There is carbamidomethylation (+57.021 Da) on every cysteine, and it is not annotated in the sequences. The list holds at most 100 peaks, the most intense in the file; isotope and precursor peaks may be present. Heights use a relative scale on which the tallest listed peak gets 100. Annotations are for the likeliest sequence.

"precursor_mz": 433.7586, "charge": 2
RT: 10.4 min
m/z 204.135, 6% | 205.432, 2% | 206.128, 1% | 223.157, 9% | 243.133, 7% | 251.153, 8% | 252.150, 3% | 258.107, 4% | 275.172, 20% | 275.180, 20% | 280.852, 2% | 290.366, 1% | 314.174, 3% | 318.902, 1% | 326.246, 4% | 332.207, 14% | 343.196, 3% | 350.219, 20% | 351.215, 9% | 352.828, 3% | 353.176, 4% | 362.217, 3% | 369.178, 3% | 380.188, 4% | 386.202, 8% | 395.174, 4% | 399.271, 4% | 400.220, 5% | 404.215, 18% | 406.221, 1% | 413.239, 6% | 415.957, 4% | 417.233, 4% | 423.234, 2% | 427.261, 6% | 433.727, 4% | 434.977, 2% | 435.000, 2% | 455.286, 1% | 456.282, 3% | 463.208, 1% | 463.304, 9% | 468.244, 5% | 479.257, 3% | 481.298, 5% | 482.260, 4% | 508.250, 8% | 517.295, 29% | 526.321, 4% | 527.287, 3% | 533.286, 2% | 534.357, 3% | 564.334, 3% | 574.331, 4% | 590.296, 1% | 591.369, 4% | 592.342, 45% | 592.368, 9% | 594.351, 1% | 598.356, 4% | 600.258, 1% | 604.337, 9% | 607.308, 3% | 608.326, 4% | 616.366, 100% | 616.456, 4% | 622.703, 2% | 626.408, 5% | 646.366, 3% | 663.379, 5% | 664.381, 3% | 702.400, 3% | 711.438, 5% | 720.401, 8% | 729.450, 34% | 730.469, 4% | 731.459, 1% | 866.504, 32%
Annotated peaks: 204.135 y_2 +GK, 275.172 y_3 +A, 404.215 y_4 +E, 517.295 y_5 +L, 616.366 y_6 +V, 729.450 y_7 +I, 251.153 b_2 +HI, 350.219 b_3 +V, 463.304 b_4 +L, 592.342 b_5 +E, 663.379 b_6 +A, 720.401 b_7 +G, 386.202 y_4-H2O, 598.356 y_6-H2O, 711.438 y_7-H2O, 332.207 b_3-H2O, 574.331 b_5-H2O, 702.400 b_7-H2O, 223.157 a_2, 866.504 precursor, 243.133 LE internal, 258.107 EAG internal, 326.246 IVL internal, 413.239 VLEA internal, 455.286 IVLE internal, 664.381 b_6 iso1
Top hit: HIVLEAGK, 0.99
Elemental formula: C39H67N11O11
Mass error: +0.6 ppm
Intensity explained: 68%
Backbone bonds with an ion: 7 of 7

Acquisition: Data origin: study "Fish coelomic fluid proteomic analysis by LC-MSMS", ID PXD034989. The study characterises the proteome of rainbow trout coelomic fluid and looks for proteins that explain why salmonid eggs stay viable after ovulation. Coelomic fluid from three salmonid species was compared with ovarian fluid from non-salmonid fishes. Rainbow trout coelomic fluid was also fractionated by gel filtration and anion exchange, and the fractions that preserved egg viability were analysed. Conditions of this sample: organism: Oncorhynchus mykiss. The proteins underwent trypsin digestion. Recorded on timsTOF Pro.